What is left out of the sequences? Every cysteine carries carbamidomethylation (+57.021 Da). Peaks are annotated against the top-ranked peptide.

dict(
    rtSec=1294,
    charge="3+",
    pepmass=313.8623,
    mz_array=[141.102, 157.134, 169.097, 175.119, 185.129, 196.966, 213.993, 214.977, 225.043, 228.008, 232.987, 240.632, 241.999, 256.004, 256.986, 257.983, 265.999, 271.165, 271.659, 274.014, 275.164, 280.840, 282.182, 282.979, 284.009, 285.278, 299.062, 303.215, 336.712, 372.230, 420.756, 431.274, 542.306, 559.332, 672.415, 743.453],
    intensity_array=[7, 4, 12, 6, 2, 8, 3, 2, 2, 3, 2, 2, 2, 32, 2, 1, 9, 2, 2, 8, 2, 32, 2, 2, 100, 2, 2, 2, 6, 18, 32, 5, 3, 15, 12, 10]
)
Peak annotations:
* 175.119 = y1
* 303.215 = y2
* 431.274 = y3
* 559.332 = y4
* 672.415 = y5
* 336.712 = y5^2
* 743.453 = y6
* 372.230 = y6^2
* 420.756 = y7^2
* 280.840 = y7^3
* 542.306 = y4-17
* 271.659 = y4-17^2
* 282.182 = internal PAI
ID: VPAIQQKR [0.99]
Chemical formula: C41H74N14O11
Calculated mass: 938.5661 Da
Precursor error: -1.1 ppm
Intensity explained: 41%
Bonds covered: 7 of 7
Protein's organism: Homo sapiens
Observed mass: 938.565 Da
Residues whose order the peaks leave open: none

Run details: Material from Homo sapiens was analysed. Cleavage enzyme: trypsin. Peptide fragmentation: HCD.